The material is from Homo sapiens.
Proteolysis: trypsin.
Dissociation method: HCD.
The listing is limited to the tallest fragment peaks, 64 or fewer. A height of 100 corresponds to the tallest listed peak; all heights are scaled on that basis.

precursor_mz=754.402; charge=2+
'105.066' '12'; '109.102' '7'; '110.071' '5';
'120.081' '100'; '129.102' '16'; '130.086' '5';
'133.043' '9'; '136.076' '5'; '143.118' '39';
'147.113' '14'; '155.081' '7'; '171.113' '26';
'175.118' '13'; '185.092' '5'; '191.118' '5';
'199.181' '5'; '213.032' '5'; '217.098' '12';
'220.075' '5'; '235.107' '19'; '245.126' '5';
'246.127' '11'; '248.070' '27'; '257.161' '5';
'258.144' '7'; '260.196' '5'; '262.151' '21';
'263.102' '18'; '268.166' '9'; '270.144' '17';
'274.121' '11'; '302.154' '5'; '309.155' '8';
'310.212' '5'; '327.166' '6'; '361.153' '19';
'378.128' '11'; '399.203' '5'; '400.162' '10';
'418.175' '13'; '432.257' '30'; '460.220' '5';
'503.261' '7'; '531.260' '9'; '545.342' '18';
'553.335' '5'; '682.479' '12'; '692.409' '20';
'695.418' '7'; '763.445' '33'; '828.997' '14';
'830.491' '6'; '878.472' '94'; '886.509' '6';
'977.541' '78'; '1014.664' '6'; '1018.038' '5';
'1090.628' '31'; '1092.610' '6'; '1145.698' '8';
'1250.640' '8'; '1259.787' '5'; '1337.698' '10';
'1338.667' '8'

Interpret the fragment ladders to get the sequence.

With m/z 754.402 and charge 2+, the precursor has a neutral mass of 1506.789 Da.

Reading from the C-terminal end, the y series starts at water plus a proton (19.018):
y1 175.118: +156.100 = R
y2 262.151: +87.033 = S
y4 432.257: +170.106 = possibly A + V, or G + L/I (order not shown)
y5 545.342: +113.085 = L/I
y6 692.409: +147.067 = F
y7 763.445: +71.036 = A
y8 878.472: +115.027 = D
y9 977.541: +99.069 = V
y10 1090.628: +113.087 = L/I
y12 1337.698: +247.070 = possibly C(+57.02) + S (order not shown)
Last y ion to whole peptide (MH+): 170.10 = possibly A + V, or G + L/I (order not shown)

b ions read from the N-terminal end; the starting point is a proton (1.007):
b2 171.113: +170.106 = possibly A + V, or G + L/I (order not shown)
b3 258.144: +87.031 = S
b4 418.175: +160.031 = C(+57.02)
b5 531.260: +113.085 = L/I

These singly charged ions give only part of the sequence: <gap 170.106>SC[Carbamidomethyl]LVDAFL<gap 170.106>SR. L is written for L/I.

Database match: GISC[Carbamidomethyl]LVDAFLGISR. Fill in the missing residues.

170.106 Da is GI, whose residues add up to 170.106.
170.106 Da is GI, whose residues add up to 170.106.
Total: 1506.786 Da calculated, 1506.789 Da from the precursor.

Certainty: near certain, 99%
Peak assignments: [(120.08, "immonium F"), (133.04, "immonium C(cam)"), (143.12, "a2"), (171.11, "b2"), (175.12, "y1"), (220.08, "internal-SC[Carbamidomethyl]-CO"), (245.13, "y2-NH3"), (246.13, "internal-C[Carbamidomethyl]L-CO"), (248.07, "internal-SC[Carbamidomethyl]"), (258.14, "b3"), (262.15, "y2"), (274.12, "internal-C[Carbamidomethyl]L"), (361.15, "internal-ISC[Carbamidomethyl]"), (400.16, "b4-H2O"), (418.18, "b4"), (432.26, "y4"), (460.22, "internal-SC[Carbamidomethyl]LV"), (503.26, "a5"), (531.26, "b5"), (545.34, "y5"), (692.41, "y6"), (763.45, "y7"), (878.47, "y8"), (977.54, "y9"), (1090.63, "y10"), (1337.70, "y12")]